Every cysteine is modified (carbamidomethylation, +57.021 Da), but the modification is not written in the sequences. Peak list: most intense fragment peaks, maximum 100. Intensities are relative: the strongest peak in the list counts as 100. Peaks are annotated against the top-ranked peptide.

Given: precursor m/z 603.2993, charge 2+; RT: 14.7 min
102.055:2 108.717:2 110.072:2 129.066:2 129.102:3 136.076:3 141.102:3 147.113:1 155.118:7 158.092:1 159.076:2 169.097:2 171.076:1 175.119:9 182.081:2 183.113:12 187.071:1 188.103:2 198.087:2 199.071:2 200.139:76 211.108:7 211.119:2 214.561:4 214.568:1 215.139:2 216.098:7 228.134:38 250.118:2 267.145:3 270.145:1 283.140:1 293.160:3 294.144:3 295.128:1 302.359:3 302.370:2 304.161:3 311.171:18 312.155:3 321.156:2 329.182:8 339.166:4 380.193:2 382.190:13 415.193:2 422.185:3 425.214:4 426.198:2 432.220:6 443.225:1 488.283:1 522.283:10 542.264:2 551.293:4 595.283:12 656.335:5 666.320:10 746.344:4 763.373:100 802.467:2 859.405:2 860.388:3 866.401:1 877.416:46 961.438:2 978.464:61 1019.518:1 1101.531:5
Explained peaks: y1 +R = 175.119, y2 +E = 304.161, y3 +Q = 432.220, y4 +Y = 595.283, y5 +A = 666.320, y6 +P = 763.373, y6(2+) = 382.190, y7 +N = 877.416, y8 +T = 978.464, b2 +NL = 228.134, b3 +T = 329.182, b4 +N = 443.225, y1-NH3 = 158.092, y3-NH3 = 415.193, y6-NH3 = 746.344, y7-H2O = 859.405, y7-NH3 = 860.388, y8-NH3 = 961.438, b2-NH3 = 211.108, b3-H2O = 311.171, b3-NH3 = 312.155, b4-H2O = 425.214, b4-NH3 = 426.198, a2 = 200.139, int(PA-CO) = 141.102, int(PA) = 169.097, int(TN-CO) = 188.103, int(TN-H2O) = 198.087, int(LT) = 215.139, int(TN) = 216.098, int(NPA) = 283.140, imm(E) = 102.055, imm(Y) = 136.076
Top hit: NLTNPAYQER (prob. 99%)
Modified residues: none | Elemental formula: C51H80N16O18 | Error: +0.3 ppm | Share of listed intensity explained: 81% | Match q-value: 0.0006 | Neutral mass: 1204.584 Da | Order taken from the database: N1-L2

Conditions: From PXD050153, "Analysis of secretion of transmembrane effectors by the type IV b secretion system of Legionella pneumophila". The sample is from Legionella pneumophila. Digestion was done with trypsin. Acquisition details: instrument Q Exactive, fragmentation HCD.